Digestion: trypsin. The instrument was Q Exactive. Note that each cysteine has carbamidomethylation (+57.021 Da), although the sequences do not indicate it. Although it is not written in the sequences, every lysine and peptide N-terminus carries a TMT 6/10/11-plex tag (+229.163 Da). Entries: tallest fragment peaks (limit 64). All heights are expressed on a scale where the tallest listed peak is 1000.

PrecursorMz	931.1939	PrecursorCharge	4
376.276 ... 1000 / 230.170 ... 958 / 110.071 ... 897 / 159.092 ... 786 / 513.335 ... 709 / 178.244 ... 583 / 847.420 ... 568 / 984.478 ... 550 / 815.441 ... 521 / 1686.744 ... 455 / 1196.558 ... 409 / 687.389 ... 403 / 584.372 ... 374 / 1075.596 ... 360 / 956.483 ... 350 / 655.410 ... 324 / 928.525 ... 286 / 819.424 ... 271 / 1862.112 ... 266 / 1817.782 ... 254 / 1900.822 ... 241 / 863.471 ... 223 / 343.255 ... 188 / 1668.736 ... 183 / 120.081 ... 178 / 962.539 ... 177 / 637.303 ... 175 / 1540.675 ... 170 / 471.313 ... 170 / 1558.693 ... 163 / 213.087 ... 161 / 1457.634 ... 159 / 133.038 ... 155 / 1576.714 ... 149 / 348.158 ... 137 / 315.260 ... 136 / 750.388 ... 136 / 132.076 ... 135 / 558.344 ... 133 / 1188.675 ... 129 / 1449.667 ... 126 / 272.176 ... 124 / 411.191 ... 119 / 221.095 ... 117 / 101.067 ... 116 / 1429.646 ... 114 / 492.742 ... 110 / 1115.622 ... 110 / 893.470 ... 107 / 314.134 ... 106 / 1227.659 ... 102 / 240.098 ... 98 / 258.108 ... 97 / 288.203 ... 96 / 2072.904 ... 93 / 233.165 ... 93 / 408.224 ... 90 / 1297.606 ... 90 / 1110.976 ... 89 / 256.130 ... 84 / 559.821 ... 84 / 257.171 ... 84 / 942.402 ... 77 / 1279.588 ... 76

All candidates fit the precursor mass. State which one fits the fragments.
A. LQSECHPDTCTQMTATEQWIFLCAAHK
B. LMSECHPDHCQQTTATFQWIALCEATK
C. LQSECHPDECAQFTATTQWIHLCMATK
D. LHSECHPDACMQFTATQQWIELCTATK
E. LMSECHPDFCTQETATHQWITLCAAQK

Option: A; peptide: LQSECHPDTCTQMTATEQWIFLCAAHK. Number of matched b and y ions: 23 for A, 2 for B, 9 for C, 3 for D and 2 for E.

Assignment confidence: 0.99
Annotated peaks:
m/z 376.276: y1
m/z 513.335: y2
m/z 257.171: y2 2+
m/z 584.372: y3
m/z 655.410: y4
m/z 815.441: y5
m/z 408.224: y5 2+
m/z 928.525: y6
m/z 1075.596: y7
m/z 1188.675: y8
m/z 343.255: b1
m/z 471.313: b2
m/z 558.344: b3
m/z 687.389: b4
m/z 847.420: b5
m/z 984.478: b6
m/z 492.742: b6 2+
m/z 1196.558: b8
m/z 1297.606: b9
m/z 1457.634: b10
m/z 1558.693: b11
m/z 1686.744: b12
m/z 1817.782: b13
m/z 893.470: y13-H2O 2+
m/z 1279.588: b9-H2O
m/z 1540.675: b11-H2O
m/z 1668.736: b12-H2O
m/z 1900.822: b14-H2O
m/z 2072.904: b16-H2O
m/z 315.260: a1
m/z 819.424: a5
m/z 956.483: a6
m/z 1429.646: a10
m/z 213.087: internal-PD
m/z 240.098: internal-EQ-H2O
m/z 258.108: internal-EQ
m/z 314.134: internal-PDT
m/z 110.071: H immonium
m/z 120.081: F immonium
m/z 159.092: W immonium
m/z 230.170: whole tag